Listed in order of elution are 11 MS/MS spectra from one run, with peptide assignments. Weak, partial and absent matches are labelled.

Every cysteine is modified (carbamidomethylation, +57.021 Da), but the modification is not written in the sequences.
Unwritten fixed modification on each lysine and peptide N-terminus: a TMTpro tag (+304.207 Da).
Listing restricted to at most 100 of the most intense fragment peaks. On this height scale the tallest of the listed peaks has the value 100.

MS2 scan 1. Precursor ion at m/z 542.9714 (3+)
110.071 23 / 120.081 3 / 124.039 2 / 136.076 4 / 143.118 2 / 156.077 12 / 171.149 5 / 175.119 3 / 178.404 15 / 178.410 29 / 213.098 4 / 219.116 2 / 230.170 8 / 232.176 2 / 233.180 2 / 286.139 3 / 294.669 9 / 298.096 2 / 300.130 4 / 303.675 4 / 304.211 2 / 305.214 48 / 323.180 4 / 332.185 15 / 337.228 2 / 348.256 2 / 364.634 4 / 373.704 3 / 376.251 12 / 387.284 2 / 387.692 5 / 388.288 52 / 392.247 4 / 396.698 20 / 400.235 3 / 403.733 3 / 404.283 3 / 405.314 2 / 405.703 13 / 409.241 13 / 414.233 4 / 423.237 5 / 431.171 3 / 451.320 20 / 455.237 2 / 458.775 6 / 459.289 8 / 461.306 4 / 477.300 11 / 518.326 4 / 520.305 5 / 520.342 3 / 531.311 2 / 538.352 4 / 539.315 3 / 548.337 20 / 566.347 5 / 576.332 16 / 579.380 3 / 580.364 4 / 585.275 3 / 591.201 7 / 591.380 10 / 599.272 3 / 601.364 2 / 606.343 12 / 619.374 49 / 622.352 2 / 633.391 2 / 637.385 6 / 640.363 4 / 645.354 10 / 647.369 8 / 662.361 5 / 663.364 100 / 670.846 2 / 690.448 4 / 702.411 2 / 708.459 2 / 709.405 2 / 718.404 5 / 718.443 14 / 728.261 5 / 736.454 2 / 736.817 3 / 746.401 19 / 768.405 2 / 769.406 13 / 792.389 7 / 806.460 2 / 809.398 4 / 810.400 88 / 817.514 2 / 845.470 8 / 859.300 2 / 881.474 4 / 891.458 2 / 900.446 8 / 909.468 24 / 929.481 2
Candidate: no peptide assigned

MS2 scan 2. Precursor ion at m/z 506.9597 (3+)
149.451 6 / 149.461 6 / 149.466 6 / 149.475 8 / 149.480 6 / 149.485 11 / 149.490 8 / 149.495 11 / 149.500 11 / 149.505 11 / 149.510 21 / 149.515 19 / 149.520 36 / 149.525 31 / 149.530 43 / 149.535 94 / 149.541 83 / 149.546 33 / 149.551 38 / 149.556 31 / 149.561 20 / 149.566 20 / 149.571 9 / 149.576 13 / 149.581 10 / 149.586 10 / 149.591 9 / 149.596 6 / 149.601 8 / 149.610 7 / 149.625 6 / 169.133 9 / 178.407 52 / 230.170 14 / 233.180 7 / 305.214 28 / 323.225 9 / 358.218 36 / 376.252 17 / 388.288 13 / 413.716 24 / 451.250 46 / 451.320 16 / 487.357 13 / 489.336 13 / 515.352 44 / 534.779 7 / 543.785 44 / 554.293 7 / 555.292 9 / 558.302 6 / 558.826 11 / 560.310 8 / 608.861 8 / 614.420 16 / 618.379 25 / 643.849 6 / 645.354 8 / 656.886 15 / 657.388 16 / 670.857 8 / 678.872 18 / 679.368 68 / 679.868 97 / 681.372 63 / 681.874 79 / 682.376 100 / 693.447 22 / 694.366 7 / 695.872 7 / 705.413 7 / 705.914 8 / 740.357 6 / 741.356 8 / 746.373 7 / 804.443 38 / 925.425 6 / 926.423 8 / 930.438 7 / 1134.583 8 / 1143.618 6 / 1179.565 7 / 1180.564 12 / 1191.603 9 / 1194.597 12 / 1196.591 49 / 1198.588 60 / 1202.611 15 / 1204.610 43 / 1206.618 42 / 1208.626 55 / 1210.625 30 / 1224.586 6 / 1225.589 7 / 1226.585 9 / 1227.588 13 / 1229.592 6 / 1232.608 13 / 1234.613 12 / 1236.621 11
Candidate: AIEADIEK with a sodium ion in place of a proton (+21.982 Da) (unlocalised)
Probability: 0.30
Close rivals: none close
Peak identities:
mz,ion
305.21,cleaved tag
376.25,b1+
451.25,y5++
451.32,y1+
489.34,b2+
618.38,b3+
693.45,y3+
1143.62,y7+

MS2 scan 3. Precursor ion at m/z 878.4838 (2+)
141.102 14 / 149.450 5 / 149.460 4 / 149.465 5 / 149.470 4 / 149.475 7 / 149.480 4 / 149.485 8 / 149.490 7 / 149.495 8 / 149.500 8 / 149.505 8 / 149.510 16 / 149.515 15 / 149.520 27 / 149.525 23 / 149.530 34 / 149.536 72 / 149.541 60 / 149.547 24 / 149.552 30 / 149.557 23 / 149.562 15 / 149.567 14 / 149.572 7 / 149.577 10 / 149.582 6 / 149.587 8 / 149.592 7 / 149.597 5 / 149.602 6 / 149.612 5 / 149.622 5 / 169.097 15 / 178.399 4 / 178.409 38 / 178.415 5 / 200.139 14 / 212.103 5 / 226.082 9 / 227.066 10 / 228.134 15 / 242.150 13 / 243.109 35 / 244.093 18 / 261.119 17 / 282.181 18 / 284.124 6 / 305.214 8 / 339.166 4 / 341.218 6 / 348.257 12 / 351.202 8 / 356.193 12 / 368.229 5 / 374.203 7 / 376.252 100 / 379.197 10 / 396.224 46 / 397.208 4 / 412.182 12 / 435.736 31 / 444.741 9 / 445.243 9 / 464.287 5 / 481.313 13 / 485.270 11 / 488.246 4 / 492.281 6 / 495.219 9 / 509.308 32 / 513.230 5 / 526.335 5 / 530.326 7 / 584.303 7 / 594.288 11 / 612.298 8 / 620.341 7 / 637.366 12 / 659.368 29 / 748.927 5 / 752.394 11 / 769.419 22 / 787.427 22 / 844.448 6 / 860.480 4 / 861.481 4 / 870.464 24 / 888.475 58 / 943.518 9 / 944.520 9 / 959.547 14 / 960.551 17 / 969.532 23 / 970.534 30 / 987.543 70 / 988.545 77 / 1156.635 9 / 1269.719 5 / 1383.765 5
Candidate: APGEQTVPALNLQN
Probability: 0.99
Close rivals: none close
Mods: only the fixed ones
Monoisotopic mass: 1754.9488 Da
Bonds covered: 9 of 13
Protein's organism: Homo sapiens
Order not fixed by the main ion series: P2-G3, P8-L10, Q13-N14
Peak identities:
mz,ion
243.11,y2-H2O+
244.09,y2-NH3+
261.12,y2+
282.18,internal PAL
284.12,internal PGE
305.21,cleaved tag
341.22,internal LNL
348.26,a1+
356.19,y3-H2O+
374.20,y3+
376.25,b1+
396.22,internal PALN
412.18,internal PGEQ
488.25,y4+
509.31,internal PALNL
513.23,internal PGEQT
530.33,b3+
584.30,y5-NH3+
612.30,internal PGEQTV
637.37,internal PALNLQ
659.37,b4+
752.39,y7-NH3+
769.42,y7+
787.43,b5+
860.48,a6+
861.48,a6+ 13C
870.46,b6-H2O+
888.48,b6+
959.55,a7+
969.53,y9+
987.54,b7+
988.55,b7+ 13C

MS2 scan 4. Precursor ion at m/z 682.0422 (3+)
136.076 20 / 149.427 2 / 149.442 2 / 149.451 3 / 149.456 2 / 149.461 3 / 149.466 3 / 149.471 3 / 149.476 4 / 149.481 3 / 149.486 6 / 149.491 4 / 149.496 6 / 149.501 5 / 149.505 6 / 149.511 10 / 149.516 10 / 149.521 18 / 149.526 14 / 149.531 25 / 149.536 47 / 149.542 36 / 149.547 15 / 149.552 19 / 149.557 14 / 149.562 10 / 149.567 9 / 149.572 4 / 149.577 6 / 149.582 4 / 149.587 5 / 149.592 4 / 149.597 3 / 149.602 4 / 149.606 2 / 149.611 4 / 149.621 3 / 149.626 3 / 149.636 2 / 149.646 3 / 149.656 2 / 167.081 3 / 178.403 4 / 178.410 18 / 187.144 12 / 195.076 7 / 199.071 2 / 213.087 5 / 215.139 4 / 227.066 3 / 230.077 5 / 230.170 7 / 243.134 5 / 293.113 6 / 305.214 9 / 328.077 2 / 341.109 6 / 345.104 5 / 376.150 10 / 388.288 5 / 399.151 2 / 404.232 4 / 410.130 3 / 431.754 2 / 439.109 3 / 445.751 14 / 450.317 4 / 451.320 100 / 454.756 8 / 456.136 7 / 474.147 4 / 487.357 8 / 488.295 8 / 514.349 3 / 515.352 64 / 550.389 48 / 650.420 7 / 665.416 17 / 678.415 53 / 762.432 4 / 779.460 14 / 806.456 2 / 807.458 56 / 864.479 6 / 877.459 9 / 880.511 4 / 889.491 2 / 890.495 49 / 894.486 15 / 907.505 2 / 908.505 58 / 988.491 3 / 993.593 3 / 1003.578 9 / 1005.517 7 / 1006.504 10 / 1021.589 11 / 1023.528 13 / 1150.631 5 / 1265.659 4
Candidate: PLYETIEDNDVK
Probability: 0.99
Close rivals: none close
Mods: only the fixed ones
Monoisotopic mass: 2043.1021 Da
Bonds covered: 10 of 11
Protein's organism: Homo sapiens
Order not fixed by the main ion series: P1-L2
Peak identities:
mz,ion
136.08,immonium Y
187.14,internal TI-CO
215.14,internal TI
230.08,internal DN
243.13,internal IE
293.11,internal YE
305.21,cleaved tag
345.10,internal DND
451.32,y1+
474.15,internal EDND
487.36,a2+
515.35,b2+
550.39,y2+
650.42,a3+
665.42,y3+
678.42,b3+
762.43,y4-NH3+
779.46,y4+
807.46,b4+
877.46,y5-NH3+
880.51,a5+
890.50,b5-H2O+
894.49,y5+
908.51,b5+
993.59,a6+
1003.58,b6-H2O+
1005.52,y6-H2O+
1006.50,y6-NH3+
1021.59,b6+
1023.53,y6+
1150.63,b7+
1265.66,b8+

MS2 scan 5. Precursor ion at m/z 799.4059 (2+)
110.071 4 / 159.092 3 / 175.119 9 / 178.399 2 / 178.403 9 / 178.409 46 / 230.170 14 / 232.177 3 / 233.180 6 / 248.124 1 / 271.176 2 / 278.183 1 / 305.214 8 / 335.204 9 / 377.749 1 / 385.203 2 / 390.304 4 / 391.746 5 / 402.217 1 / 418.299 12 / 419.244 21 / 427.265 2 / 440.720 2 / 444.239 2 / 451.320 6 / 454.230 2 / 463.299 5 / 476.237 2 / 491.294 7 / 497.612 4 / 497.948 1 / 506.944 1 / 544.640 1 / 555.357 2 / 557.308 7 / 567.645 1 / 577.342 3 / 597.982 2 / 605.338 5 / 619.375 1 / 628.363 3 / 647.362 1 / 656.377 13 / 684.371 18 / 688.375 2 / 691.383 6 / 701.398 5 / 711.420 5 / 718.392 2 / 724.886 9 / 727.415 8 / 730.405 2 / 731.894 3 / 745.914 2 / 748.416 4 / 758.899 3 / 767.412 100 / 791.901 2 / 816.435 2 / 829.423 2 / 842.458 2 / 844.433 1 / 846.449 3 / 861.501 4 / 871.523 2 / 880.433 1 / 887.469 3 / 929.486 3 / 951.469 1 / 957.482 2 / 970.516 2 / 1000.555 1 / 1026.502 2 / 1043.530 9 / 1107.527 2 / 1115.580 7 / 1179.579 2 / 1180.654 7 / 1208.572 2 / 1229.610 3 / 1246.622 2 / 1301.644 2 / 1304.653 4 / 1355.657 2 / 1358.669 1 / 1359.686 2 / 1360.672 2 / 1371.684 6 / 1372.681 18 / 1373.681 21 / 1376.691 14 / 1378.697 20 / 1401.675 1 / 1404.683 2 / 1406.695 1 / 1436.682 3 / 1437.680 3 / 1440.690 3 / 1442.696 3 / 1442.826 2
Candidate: WNM[Oxidation]QALDMIR
Probability: 0.70
Close rivals: none close
Peak identities:
mz,ion
159.09,immonium W
175.12,y1+
271.18,y2-NH3+
305.21,cleaved tag
402.22,y3-NH3+
419.24,y3+
463.30,a1+
491.29,b1+
577.34,a2+
605.34,b2+
647.36,y5+
688.38,b3-CH4SO+
718.39,y6+
767.41,precursor-CH4SO++
816.44,b4-CH4SO+
829.42,y7-NH3+
846.45,y7+
880.43,b4+
887.47,b5-CH4SO+
929.49,y8-CH4SO+
951.47,b5+
1000.56,b6-CH4SO+
1043.53,y9-CH4SO+
1107.53,y9+
1115.58,b7-CH4SO+
1179.58,b7+
1246.62,b8-CH4SO+

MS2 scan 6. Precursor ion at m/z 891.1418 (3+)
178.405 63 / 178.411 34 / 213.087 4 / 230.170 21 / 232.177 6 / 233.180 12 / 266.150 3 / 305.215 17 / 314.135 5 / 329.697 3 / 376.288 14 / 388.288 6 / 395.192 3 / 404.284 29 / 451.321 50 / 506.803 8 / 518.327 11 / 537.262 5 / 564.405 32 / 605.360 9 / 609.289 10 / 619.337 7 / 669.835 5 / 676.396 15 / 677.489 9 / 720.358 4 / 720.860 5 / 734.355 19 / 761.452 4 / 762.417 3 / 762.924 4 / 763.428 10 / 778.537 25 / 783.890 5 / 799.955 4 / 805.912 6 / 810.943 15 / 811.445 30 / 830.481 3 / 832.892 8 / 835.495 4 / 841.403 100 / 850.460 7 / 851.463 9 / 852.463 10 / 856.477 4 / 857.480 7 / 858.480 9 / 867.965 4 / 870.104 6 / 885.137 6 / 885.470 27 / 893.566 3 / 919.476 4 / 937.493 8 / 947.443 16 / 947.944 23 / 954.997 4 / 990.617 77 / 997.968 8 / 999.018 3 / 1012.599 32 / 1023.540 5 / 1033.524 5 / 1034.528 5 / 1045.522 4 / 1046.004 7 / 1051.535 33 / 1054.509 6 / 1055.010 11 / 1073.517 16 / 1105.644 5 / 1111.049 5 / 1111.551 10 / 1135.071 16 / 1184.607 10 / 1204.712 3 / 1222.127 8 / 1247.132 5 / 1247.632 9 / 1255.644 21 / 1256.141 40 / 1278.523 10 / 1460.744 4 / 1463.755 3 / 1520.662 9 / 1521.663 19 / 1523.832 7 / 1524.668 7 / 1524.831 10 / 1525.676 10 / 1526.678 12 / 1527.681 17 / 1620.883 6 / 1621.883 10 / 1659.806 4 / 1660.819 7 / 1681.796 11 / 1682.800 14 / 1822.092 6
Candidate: VNSASSSNPPAEVDPDTILK, carrying a sodium ion in place of a proton (+21.982 Da) at an undetermined site
Probability: 0.90
Close rivals: none close
Protein's organism: Homo sapiens
Peak identities:
mz,ion
266.15,internal PPA
305.22,cleaved tag
314.14,internal PDT
376.29,a1+
404.28,b1+
451.32,y1+
518.33,b2+
564.41,y2+
605.36,b3+
676.40,b4+
677.49,y3+
762.42,y11++
762.92,y11++ 13C
763.43,b5+
778.54,y4+
810.94,y12++
850.46,b6+
867.97,y13++
885.14,precursor-H2O+++
885.47,precursor-NH3+++
893.57,y5+
919.48,b7-H2O+
937.49,b7+
955.00,y15++
990.62,y6+
1023.54,a8+
1033.52,b8-H2O+
1034.53,b8-H2O+ 13C
1051.54,b8+
1105.64,y7+
1204.71,y8+
1523.83,y11+
1524.83,y11+ 13C
1620.88,y12+
1621.88,y12+ 13C
1681.80,b14+
1682.80,b14+ 13C

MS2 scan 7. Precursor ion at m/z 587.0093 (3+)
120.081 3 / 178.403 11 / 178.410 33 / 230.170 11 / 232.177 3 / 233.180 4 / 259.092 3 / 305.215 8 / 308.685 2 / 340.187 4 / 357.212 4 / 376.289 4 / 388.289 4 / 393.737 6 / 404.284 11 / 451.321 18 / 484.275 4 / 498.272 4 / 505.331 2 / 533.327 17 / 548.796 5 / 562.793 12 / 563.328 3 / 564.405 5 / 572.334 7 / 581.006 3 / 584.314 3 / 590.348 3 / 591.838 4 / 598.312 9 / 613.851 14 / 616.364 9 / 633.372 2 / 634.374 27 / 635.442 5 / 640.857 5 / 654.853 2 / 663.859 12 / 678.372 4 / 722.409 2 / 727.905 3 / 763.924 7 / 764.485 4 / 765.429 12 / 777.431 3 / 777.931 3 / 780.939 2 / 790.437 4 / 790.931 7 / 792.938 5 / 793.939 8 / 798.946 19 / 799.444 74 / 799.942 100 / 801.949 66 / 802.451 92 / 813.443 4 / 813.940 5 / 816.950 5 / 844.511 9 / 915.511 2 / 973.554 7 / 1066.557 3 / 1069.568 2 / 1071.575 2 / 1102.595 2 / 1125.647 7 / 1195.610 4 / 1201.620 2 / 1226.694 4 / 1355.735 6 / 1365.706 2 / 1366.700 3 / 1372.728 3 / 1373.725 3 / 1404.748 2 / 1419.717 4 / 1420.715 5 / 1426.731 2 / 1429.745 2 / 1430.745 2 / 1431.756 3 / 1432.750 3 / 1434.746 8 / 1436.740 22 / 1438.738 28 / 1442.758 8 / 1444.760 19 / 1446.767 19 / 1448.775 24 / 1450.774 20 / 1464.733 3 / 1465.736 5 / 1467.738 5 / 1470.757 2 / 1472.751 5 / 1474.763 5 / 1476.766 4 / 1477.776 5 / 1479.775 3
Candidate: VETPLEEAIK + a sodium ion in place of a proton (+21.982 Da) (site open)
Probability: 0.90
Close rivals: none close
Protein's organism: Homo sapiens
Peak identities:
mz,ion
305.22,cleaved tag
376.29,a1+
393.74,y4++
404.28,b1+
451.32,y1+
505.33,a2+
533.33,b2+
563.33,y7++
564.41,y2+
581.01,precursor-H2O+++
613.85,y8++
616.36,b3-H2O+
634.37,b3+
635.44,y3+
678.37,y9++
844.51,b5+
915.51,y5+
973.55,b6+
1125.65,y7+
1195.61,b8+
1226.69,y8+
1355.74,y9+

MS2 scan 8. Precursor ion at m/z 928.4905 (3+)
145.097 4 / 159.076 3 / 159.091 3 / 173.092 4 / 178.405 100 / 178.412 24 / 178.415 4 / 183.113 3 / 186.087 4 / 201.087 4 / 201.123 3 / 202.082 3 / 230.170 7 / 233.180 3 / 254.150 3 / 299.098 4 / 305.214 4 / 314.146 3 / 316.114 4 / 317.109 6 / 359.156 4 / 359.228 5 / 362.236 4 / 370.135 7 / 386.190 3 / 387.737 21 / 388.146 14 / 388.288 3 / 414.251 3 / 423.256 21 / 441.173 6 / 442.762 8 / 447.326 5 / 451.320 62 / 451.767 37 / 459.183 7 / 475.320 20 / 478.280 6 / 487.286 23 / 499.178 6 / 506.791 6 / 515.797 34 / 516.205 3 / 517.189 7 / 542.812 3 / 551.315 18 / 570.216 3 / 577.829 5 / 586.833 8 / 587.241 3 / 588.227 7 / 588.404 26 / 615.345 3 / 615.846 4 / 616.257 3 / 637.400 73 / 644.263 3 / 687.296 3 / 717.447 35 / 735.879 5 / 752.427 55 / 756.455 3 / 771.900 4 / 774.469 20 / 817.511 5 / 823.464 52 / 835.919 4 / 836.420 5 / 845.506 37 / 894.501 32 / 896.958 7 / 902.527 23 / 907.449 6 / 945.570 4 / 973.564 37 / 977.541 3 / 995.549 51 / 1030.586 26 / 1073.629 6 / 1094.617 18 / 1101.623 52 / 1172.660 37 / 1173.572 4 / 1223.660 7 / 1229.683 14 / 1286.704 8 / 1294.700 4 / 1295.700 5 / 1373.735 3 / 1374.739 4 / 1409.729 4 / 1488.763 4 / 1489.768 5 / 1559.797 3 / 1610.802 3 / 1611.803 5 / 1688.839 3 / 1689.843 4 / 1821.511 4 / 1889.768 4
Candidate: GILEGAGAGAAGGSDAEVTAADWK picked at isotope +1
Probability: 0.99
Close rivals: none close
Mods: only the fixed ones
Monoisotopic mass: 2781.4430 Da
Bonds covered: 23 of 23
Protein's organism: Homo sapiens
Order not fixed by the main ion series: none
Peak identities:
mz,ion
145.10,internal TA-CO
159.09,immonium W
173.09,internal TA
183.11,internal VT-H2O
186.09,internal GAG
201.09,internal AE
201.12,internal VT
202.08,internal GGS
305.21,cleaved tag
316.11,internal DAE
317.11,internal GGSD
359.16,internal TAAD
362.24,b1+
447.33,a2+
451.32,y1+
475.32,b2+
588.40,b3+
637.40,y2+
717.45,b4+
752.43,y3+
756.46,b5-H2O+
774.47,b5+
817.51,a6+
823.46,y4+
845.51,b6+
894.50,y5+
902.53,b7+
945.57,a8+
973.56,b8+
977.54,y6-H2O+
995.55,y6+
1030.59,b9+
1073.63,a10+
1094.62,y7+
1101.62,b10+
1172.66,b11+
1223.66,y8+
1229.68,b12+
1286.70,b13+
1294.70,y9+
1295.70,y9+ 13C
1373.74,b14+
1374.74,b14+ 13C
1409.73,y10+
1488.76,b15+
1489.77,b15+ 13C
1559.80,b16+
1610.80,y13+
1611.80,y13+ 13C
1688.84,b17+
1689.84,b17+ 13C

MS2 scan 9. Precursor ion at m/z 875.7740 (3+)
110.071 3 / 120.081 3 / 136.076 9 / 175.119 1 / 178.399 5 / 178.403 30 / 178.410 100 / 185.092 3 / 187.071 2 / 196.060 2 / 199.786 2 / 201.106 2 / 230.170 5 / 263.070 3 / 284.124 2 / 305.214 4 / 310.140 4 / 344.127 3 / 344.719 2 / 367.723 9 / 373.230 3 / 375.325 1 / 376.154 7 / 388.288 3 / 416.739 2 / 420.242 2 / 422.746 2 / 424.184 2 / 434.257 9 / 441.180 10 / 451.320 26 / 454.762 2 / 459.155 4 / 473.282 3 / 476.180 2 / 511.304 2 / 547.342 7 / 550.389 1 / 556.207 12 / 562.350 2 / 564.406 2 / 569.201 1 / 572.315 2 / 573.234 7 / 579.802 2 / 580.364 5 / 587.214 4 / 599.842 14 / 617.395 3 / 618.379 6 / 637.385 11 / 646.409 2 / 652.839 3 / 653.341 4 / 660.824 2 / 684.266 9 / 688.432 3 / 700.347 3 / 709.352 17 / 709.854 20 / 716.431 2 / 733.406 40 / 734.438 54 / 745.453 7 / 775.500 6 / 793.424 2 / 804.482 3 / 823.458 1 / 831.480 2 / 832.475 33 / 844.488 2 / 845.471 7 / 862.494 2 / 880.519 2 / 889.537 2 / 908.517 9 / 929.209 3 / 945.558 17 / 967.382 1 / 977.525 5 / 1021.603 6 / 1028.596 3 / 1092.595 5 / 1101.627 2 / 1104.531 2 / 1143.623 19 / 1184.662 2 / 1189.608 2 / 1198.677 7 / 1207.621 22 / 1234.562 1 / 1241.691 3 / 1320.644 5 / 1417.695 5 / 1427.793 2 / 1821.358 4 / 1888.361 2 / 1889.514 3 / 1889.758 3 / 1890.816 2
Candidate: ELADVLM[Oxidation]DPPMDDQPGEK picked at isotope +1
Probability: 0.99
Close rivals: none close
Mods: oxidation on M7
Monoisotopic mass: 2623.3007 Da
Bonds covered: 15 of 17
Protein's organism: Homo sapiens
Order not fixed by the main ion series: P10-D12
Peak identities:
mz,ion
187.07,internal AD
263.07,internal M[Oxidation]D
284.12,internal PGE
305.21,cleaved tag
310.14,internal DPP
344.13,internal PMD
367.72,y4++
376.15,internal LM[Oxidation]D
422.75,y5-H2O++
434.26,b1+
441.18,internal DPPM
451.32,y1+
459.16,internal PMDD
547.34,b2+
556.21,internal PPMDD
562.35,y2-H2O+
580.36,y2+
587.21,internal PMDDQ
618.38,b3+
637.39,y3+
660.82,y9++
684.27,internal PPMDDQ
700.35,y10-H2O++
709.35,y10++
709.85,y10++ 13C
716.43,y4-H2O+
733.41,b4+
734.44,y4+
804.48,a5+
832.48,b5+
844.49,y5-H2O+
845.47,y5-NH3+
862.49,y5+
945.56,b6+
977.53,y6+
1028.60,b7-CH4SO+
1092.60,b7+
1143.62,b8-CH4SO+
1189.61,b8-H2O+
1207.62,b8+
1320.64,y9+
1417.70,y10+

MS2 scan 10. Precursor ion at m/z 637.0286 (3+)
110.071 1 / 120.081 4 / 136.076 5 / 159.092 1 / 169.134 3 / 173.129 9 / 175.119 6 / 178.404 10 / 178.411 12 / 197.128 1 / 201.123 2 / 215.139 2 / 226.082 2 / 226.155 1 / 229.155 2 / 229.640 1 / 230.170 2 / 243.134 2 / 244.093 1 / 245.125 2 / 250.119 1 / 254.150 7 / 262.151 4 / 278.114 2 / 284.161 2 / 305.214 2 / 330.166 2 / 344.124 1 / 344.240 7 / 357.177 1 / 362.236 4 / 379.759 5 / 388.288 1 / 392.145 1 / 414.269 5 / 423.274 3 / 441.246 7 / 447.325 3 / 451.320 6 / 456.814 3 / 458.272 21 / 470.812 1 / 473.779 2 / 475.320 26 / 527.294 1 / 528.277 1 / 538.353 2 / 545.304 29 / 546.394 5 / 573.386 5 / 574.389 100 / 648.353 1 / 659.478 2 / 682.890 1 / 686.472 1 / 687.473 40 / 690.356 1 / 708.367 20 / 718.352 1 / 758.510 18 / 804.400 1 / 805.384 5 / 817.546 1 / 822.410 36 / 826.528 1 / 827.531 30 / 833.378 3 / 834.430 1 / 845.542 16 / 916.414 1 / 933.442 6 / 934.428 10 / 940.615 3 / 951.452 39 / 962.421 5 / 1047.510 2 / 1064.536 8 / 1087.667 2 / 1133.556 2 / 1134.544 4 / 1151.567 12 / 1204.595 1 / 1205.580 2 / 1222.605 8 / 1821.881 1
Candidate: GLVIASLENYSPVSR
Probability: 0.99
Close rivals: none close
Mods: only the fixed ones
Monoisotopic mass: 1908.0641 Da
Bonds covered: 13 of 14
Protein's organism: Homo sapiens
Order not fixed by the main ion series: P12-V13
Peak identities:
mz,ion
136.08,immonium Y
169.13,internal PV-CO
173.13,internal SL-CO
175.12,y1+
197.13,internal PV
201.12,internal SL
215.14,internal LE-CO
226.08,internal EN-H2O
229.64,y4++
243.13,internal LE
244.09,internal EN
245.13,y2-NH3+
250.12,internal NY-CO
262.15,y2+
278.11,internal NY
284.16,internal SPV
305.21,cleaved tag
330.17,internal SLE
357.18,internal LEN
362.24,b1+
441.25,y4-NH3+
447.33,a2+
458.27,y4+
475.32,b2+
527.29,y5-H2O+
528.28,y5-NH3+
545.30,y5+
546.39,a3+
574.39,b3+
659.48,a4+
687.47,b4+
690.36,y6-H2O+
708.37,y6+
758.51,b5+
804.40,y7-H2O+
805.38,y7-NH3+
817.55,a6+
822.41,y7+
827.53,b6-H2O+
845.54,b6+
933.44,y8-H2O+
934.43,y8-NH3+
940.62,b7-H2O+
951.45,y8+
1047.51,y9-NH3+
1064.54,y9+
1087.67,b8+
1133.56,y10-H2O+
1134.54,y10-NH3+
1151.57,y10+
1204.60,y11-H2O+
1205.58,y11-NH3+
1222.61,y11+

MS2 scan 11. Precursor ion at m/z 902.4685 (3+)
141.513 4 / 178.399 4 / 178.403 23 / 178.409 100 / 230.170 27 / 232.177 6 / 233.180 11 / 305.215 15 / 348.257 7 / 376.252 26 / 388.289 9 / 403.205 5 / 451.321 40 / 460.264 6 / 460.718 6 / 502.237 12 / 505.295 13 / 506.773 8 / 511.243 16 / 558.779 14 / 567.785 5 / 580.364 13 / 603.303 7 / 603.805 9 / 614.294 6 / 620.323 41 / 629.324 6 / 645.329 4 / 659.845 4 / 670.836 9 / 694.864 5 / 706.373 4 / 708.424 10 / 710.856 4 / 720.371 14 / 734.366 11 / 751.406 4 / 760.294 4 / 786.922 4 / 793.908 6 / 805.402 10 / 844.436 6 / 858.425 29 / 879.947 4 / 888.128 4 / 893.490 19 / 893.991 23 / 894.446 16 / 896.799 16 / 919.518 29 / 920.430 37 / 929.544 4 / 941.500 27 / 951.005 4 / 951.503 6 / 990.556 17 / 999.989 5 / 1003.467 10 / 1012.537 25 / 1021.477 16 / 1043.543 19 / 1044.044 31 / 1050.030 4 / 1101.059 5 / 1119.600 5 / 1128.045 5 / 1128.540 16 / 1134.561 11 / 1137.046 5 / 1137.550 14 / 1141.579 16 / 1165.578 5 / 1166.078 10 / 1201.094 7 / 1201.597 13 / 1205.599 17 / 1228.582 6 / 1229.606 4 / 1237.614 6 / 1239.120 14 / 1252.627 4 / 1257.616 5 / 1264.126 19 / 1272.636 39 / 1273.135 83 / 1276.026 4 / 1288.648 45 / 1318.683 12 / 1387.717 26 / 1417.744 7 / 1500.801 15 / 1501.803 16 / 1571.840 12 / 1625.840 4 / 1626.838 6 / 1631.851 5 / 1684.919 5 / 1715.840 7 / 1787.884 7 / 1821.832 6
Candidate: AEDNADTLALVFEAPNQEK plus a sodium ion in place of a proton (+21.982 Da), site not determined
Probability: 0.90
Close rivals: none close
Protein's organism: Homo sapiens
Peak identities:
mz,ion
305.22,cleaved tag
348.26,a1+
376.25,b1+
451.32,y1+
460.26,y5++
505.30,b2+
580.36,y2+
620.32,b3+
706.37,a4+
708.42,y3+
734.37,b4+
805.40,b5+
893.49,y13++
893.99,y13++ 13C
896.80,precursor-NH3+++
919.52,y5+
920.43,b6+
951.01,y14++
951.50,y14++ 13C
990.56,y6+
1003.47,b7-H2O+
1021.48,b7+
1043.54,y16++
1044.04,y16++ 13C
1101.06,y17++
1134.56,b8+
1141.58,y7+
1165.58,y18++
1166.08,y18++ 13C
1205.60,b9+
1288.65,y8+
1318.68,b10+
1387.72,y9+
1417.74,b11+
1500.80,y10+
1501.80,y10+ 13C
1571.84,y11+
1684.92,y12+
1715.84,b13+

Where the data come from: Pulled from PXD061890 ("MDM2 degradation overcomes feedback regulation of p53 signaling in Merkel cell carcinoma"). The analysed material came from Homo sapiens. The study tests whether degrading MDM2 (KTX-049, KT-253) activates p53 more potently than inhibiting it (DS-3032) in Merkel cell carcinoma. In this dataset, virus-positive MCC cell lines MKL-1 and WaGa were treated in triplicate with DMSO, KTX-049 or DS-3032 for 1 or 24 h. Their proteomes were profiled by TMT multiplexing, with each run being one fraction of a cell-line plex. Protease used: trypsin. Instrument: Orbitrap Fusion Lumos (fragmentation by HCD).